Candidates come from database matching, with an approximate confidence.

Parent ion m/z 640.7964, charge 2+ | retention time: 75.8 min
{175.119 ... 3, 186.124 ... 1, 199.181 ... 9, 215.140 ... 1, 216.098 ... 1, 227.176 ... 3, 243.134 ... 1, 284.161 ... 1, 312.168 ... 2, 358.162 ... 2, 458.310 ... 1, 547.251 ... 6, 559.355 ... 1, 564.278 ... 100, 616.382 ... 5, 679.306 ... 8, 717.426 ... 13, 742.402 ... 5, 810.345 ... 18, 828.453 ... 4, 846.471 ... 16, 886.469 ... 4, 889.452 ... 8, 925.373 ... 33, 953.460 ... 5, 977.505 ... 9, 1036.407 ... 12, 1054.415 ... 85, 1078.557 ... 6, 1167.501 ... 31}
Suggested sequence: ILEDMDPYER
Certainty: firm
Intensity explained: 80%
Cleavages seen: 7 of 9
Protein match: cAMP-dependent protein kinase regulatory subunit (BN1205_089740, A0A0F7UTU3)
Residues: 257-266
Neutral mass: 1279.578 Da
Residues the ladder does not order: P7-E9
Peak identities:
175.119  y1
199.181  a2
215.140  internal LE-CO
227.176  b2
243.134  internal LE
358.162  internal LED
547.251  y4-NH3
564.278  y4
679.306  y5
810.345  y6
925.373  y7
1036.407  y8-H2O
1054.415  y8
1167.501  y9

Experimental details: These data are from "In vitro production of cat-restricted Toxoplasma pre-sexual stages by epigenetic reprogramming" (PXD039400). Species listed for the study: Homo sapiens and Toxoplasma gondii RH. Conditions of this sample: strain: RH AP2XII-1 mAID / AP2XI-2 mAID; material: infected human foreskin fibroblast cells; genotype: AP2XII-1 and AP2XI-2 conditional double knockdown (auxin-inducible degron); treatment: indole-3-acetic acid (AP2 depletion); time: 48 h; medium: DMEM with 10% fetal bovine serum. Enzyme: trypsin. Note that the instrument was Q Exactive HF.